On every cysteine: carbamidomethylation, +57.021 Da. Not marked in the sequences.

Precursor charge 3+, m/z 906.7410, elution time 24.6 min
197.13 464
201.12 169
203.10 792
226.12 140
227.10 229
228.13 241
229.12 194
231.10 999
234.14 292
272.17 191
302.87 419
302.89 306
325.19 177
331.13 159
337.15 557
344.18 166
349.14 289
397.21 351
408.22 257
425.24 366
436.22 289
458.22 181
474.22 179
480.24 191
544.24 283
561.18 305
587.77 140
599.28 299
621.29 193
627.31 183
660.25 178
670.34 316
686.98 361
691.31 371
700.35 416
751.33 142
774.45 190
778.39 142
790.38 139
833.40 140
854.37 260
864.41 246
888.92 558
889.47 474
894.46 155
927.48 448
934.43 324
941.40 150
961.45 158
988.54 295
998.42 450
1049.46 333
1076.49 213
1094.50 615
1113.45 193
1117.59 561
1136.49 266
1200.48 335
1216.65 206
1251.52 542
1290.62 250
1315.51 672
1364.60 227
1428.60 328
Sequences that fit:
  TELNYKN[+0.9840]TEPVLDSDGSYFM[+15.9949]YSK - 95%
Calculated monoisotopic mass: 2717.2054 Da
Precursor error: -1.6 ppm
Share of listed intensity explained: 61%
Cleavages seen: 17 of 22
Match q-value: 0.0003
Neutral mass: 2717.201 Da
Residues the ladder does not order: T1-E2, K6-N7, T8-E9, P10-V11, S22-K23
Interpreted peaks:
mz,ion
197.13,internal PV
201.12,internal LD-28
203.10,a2
227.10,internal EP
228.13,internal LN
229.12,internal LD
231.10,b2
234.14,y2
337.15,y5-18^2
344.18,b3
397.21,y3
425.24,internal PVLD
458.22,b4
474.22,internal KN[+0.9840]TE
480.24,y4-64
544.24,y4
621.29,b5
627.31,y5-64
691.31,y5
790.38,y6-64
854.37,y6
864.41,b7
934.43,y8-64
941.40,y7
998.42,y8
1049.46,y9-64
1076.49,b9-18
1094.50,b9
1113.45,y9
1136.49,y10-64
1200.48,y10
1251.52,y11-64
1290.62,b11
1315.51,y11
1364.60,y12-64
1428.60,y12

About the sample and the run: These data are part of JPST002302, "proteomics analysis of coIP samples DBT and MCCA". Biological source: Mus musculus. The digestion used trypsin. Instrument = Q Exactive; fragmentation = HCD.